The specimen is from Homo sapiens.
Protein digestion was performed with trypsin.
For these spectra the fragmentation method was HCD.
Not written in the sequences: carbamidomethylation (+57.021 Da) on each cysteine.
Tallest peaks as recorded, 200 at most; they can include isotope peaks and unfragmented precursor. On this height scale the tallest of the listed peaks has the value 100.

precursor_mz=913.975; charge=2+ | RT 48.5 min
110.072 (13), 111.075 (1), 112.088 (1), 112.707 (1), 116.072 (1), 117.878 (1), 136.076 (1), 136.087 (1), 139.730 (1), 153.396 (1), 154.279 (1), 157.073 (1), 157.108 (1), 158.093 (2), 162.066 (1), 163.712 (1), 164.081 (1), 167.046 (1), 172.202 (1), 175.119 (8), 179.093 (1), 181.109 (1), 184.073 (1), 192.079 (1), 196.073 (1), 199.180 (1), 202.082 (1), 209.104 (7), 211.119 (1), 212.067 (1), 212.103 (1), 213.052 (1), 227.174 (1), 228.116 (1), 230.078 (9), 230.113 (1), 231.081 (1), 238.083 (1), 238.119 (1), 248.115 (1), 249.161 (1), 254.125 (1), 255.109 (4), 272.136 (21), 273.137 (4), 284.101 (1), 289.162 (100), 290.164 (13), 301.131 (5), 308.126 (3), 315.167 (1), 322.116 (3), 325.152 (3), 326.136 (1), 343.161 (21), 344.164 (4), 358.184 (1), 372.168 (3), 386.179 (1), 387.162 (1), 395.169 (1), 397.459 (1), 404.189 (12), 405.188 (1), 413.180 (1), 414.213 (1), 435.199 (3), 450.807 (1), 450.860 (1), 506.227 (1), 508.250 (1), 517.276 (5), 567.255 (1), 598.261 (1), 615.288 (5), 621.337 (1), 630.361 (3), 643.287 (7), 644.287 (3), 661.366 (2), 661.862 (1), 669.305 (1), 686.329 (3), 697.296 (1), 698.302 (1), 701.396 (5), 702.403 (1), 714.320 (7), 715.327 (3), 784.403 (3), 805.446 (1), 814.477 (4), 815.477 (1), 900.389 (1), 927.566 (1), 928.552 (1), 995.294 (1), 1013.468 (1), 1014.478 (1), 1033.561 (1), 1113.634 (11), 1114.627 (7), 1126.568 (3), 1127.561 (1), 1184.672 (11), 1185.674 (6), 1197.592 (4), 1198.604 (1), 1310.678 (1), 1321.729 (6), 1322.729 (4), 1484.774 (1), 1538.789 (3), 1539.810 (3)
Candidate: NDLYHAGELLALLN[+0.9840]NR [confident, 99%]
Formula: C80H127N23O26
Protein: Acid-sensing ion channel 1 (ASIC1, P78348)
Residues: 106-121
Organism: Homo sapiens
Ions assigned: immonium H (110.07); immonium H isotope (111.08); immonium R-NH3 (112.09); immonium Y (136.08); y1-H2O+ (157.11); y1-NH3+ (158.09); y1+ (175.12); int(HA-CO) (181.11); int(LL-CO) (199.18); a2+ (202.08); int(HA) (209.10); b2-H2O+ (212.07); b2-NH3+ (213.05); int(LL) (227.17); b2+ (230.08); b2+ isotope (231.08); y2-NH3+ (272.14); int(YH-CO) (273.14); y2+ (289.16); y2+ isotope (290.16); int(YH) (301.13); a3+ (315.17); b3-H2O+ (325.15); b3-NH3+ (326.14); b3+ (343.16); b3+ isotope (344.16); int(YHA) (372.17); y3-H2O+ (386.18); y3-NH3+ (387.16); int(HAGE) (395.17); y3+ (404.19); int(LYH) (414.21); b4+ (506.23); y4+ (517.28); a5+ (615.29); y5+ (630.36); b5+ (643.29); b5+ isotope (644.29); y12++ (661.37); y12++ isotope (661.86); a6+ (686.33); b6-NH3+ (697.30); b6-NH3+ isotope (698.30); y6+ (701.40); y6+ isotope (702.40); b6+ (714.32); b6+ isotope (715.33); y7+ (814.48); y7+ isotope (815.48); b8+ (900.39); y8+ (927.57); b9+ (1013.47); b9+ isotope (1014.48); y10+ (1113.63); y10+ isotope (1114.63); b10+ (1126.57); y11+ (1184.67); y11+ isotope (1185.67); b11+ (1197.59); b11+ isotope (1198.60); b12+ (1310.68); y12+ (1321.73); y12+ isotope (1322.73); y13+ (1484.77); b14+ (1538.79)